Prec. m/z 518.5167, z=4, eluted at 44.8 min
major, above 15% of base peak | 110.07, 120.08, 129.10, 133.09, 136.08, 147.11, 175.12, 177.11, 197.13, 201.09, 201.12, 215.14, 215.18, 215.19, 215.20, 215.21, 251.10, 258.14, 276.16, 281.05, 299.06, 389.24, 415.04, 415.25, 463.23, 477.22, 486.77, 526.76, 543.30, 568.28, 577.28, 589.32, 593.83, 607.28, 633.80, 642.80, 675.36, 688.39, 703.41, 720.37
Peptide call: NIDRETSHVTMVVAELEK (confidence 99%)
Modifications: none; Theoretical neutral mass: 2070.0416 Da; Precursor error: -1.9 ppm; Cleavages seen: 9 of 17; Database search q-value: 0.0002; Neutral mass: 2070.038 Da; Stretches of unproven order: N1-H8, A14-E15
Fragment assignments:
110.07	H immonium
129.10	y1-H2O
147.11	y1
258.14	y2-H2O
276.16	y2
389.24	y3
477.22	b8^2+
526.76	b9^2+
568.28	b10-H2O^2+
577.28	b10^2+
589.32	y5
633.80	b11-H2O^2+
642.80	b11^2+
688.39	y6

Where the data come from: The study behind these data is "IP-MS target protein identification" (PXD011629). The proteins were cleaved with trypsin. Ions fragmented via HCD.